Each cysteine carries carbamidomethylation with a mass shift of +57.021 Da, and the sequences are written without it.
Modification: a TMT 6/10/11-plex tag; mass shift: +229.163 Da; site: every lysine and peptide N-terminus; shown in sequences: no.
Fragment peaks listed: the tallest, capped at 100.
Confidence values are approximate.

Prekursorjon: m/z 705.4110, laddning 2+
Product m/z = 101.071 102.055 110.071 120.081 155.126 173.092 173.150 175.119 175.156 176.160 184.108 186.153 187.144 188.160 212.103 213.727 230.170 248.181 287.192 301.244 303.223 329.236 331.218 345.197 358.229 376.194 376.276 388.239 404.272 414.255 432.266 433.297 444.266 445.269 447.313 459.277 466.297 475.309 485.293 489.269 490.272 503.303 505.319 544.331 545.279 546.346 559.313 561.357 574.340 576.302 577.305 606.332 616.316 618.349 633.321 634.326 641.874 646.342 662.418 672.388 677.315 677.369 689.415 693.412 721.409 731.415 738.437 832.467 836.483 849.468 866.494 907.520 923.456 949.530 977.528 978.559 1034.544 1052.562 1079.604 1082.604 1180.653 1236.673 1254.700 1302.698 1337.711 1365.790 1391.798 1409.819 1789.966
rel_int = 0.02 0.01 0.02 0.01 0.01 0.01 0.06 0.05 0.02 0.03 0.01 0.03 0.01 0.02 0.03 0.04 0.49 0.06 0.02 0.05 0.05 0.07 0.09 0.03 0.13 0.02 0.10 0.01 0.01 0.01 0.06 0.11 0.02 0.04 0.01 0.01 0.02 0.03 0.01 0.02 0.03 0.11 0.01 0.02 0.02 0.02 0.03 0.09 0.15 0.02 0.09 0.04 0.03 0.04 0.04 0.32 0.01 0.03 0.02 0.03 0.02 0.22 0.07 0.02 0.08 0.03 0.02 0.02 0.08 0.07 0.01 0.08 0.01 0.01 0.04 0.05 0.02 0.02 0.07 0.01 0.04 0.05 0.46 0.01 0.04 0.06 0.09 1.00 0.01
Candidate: TTAAFQQGK - very strong, 99%
Elemental formula: C57[13C]8H106N14[15N]2O18; Mass error: -0.4 ppm; Intensity explained: 52%; Bonds covered: 8 of 8; Neutral mass: 1408.807 Da; Order taken from the database: none
Ions assigned: [(101.071, "immonium Q"), (120.081, "immonium F"), (230.170, "whole tag"), (303.223, "a1"), (331.218, "b1"), (376.276, "y1"), (404.272, "a2"), (414.255, "b2-H2O"), (432.266, "b2"), (433.297, "y2"), (475.309, "a3"), (485.293, "b3-H2O"), (503.303, "b3"), (544.331, "y3-NH3"), (546.346, "a4"), (561.357, "y3"), (574.340, "b4"), (672.388, "y4-NH3"), (689.415, "y4"), (693.412, "a5"), (721.409, "b5"), (836.483, "y5"), (849.468, "b6"), (907.520, "y6"), (949.530, "a7"), (977.528, "b7"), (978.559, "y7"), (1034.544, "b8"), (1079.604, "y8"), (1409.819, "precursor")]

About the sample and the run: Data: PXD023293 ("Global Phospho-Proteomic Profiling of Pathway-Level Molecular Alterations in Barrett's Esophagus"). Organism(s): Homo sapiens. Sample conditions: material: esophageal biopsy; multiplexed: Barrett's esophagus, paired adjacent normal and non-Barrett's control biopsies. The proteins had been digested by trypsin. Mass spectrometer: Q Exactive HF-X. Charge deconvolution was applied to those fragments whose charge was readable.